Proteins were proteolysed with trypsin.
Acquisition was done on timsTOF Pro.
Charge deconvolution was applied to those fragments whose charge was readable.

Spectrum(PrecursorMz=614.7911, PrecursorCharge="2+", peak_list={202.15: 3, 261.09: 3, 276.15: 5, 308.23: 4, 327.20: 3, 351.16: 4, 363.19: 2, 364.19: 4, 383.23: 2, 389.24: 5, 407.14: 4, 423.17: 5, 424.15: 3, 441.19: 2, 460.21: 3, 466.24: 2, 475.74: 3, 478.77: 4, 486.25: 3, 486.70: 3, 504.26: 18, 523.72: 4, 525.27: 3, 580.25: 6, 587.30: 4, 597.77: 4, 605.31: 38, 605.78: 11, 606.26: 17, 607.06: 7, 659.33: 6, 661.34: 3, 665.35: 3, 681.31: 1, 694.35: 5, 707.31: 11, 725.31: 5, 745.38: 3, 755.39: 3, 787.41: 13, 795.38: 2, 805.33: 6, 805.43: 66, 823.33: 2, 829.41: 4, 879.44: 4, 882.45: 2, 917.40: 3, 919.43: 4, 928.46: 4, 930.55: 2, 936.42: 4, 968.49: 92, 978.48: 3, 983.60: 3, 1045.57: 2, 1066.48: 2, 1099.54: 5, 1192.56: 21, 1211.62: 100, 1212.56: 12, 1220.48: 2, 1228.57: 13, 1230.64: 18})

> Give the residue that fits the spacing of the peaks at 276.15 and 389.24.
The gap is 113.09, which matches leucine or isoleucine (L/I), residue mass 113.08.

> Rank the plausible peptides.
EMYK[Lactyl]TDLEK (fairly confident, 90%)

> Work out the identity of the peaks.
968.49 → y_7+
805.43 → y_6+
605.31 → y_5+
504.26 → y_4+
606.26 → b_4-H2O+
1228.57 → precursor+
787.41 → y_6-H2O+
707.31 → b_5-H2O+
605.78 → precursor-H2O++
580.25 → int. YK[Lactyl]TD
1099.54 → y_8+
276.15 → y_2+
389.24 → y_3+
725.31 → b_5+
364.19 → int. YK[Lactyl]
587.30 → y_5-H2O+
261.09 → b_2+
486.25 → y_4-H2O+
424.15 → b_3+
475.74 → y_7-H2O++

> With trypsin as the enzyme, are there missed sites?
No, none.

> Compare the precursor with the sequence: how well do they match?
The error is -1.3 ppm, given a calculated m/z of 614.7919.

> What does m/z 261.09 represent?
Peak m/z 261.09 -> b_2+: the first 2 residues (EM), charge 1+.

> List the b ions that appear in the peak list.
b2, b3 and b5.